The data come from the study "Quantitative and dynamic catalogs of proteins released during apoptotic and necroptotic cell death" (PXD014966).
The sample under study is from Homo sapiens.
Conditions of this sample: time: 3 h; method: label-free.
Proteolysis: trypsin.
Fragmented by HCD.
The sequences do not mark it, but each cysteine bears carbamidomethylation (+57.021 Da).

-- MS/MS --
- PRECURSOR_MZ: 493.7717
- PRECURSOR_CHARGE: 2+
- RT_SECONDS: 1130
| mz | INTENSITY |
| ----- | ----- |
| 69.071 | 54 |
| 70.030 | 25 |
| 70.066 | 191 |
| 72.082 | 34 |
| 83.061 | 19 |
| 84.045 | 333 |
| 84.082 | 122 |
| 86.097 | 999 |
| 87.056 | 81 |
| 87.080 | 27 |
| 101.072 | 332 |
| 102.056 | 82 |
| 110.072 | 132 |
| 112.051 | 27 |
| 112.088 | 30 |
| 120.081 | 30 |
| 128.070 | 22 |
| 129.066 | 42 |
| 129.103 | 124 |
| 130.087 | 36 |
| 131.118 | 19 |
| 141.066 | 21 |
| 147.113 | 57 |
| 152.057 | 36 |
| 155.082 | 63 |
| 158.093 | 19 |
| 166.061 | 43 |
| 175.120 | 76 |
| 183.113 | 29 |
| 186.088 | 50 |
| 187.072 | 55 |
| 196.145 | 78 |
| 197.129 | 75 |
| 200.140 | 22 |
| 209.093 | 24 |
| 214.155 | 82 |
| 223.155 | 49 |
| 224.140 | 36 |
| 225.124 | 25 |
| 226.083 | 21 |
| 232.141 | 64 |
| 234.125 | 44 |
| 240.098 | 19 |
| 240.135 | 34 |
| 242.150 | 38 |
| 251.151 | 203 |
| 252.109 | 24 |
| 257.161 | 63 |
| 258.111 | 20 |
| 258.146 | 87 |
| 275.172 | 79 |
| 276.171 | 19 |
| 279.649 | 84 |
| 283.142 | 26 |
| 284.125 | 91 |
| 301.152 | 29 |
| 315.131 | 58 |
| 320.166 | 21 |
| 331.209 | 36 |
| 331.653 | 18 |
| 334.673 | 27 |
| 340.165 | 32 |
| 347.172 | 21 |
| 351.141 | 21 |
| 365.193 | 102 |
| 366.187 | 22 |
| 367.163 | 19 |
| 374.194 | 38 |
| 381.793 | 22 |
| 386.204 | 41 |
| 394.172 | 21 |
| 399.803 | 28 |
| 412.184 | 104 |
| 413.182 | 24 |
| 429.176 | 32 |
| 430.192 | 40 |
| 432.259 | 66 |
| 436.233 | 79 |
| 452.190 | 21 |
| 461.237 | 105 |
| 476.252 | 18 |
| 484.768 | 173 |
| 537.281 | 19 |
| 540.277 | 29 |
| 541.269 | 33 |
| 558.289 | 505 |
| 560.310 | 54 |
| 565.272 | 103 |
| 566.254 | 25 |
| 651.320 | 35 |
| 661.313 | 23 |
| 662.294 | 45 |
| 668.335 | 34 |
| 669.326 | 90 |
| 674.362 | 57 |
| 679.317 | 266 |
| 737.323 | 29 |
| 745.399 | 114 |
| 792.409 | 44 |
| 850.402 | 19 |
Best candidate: QLANQTVGR
Confidence: 0.99
Modified residues: none; Chemical formula: C40H71N15O14; Monoisotopic mass: 985.5305 Da; Measured neutral mass: 985.529 Da; Stretches of unproven order: Q1-L2
Fragment annotation:
| m/z | ion |
|---|---|
| 86.097 | Imm-L/I |
| 84.045 | Imm-Q-NH3 |
| 101.072 | a1 |
| 484.768 | precursor-H2O++ |
| 745.399 | y7 |
| 258.146 | int TVG |
| 214.155 | a2 |
| 87.056 | Imm-N |
| 175.120 | y1 |
| 432.259 | y4 |
| 232.141 | y2 |
| 674.362 | y6 |
| 560.310 | y5 |
| 386.204 | int QTVG |
| 242.150 | b2 |
| 224.140 | b2-H2O |
| 331.209 | y3 |
| 240.135 | int TVG-H2O |
| 72.082 | Imm-V |
| 112.088 | Imm-R-NH3 |
| 225.124 | b2-NH3 |
| 537.281 | b5-H2O |
| 158.093 | y1-NH3 |
Further peaks fit a co-eluting peptide: IHNAENIQPGEQK [z=3] - y1 147.113, b2 251.151, y2 275.172, b3 365.193, b4 436.233, y4 461.237, y5 558.289, b5 565.272, b6 679.317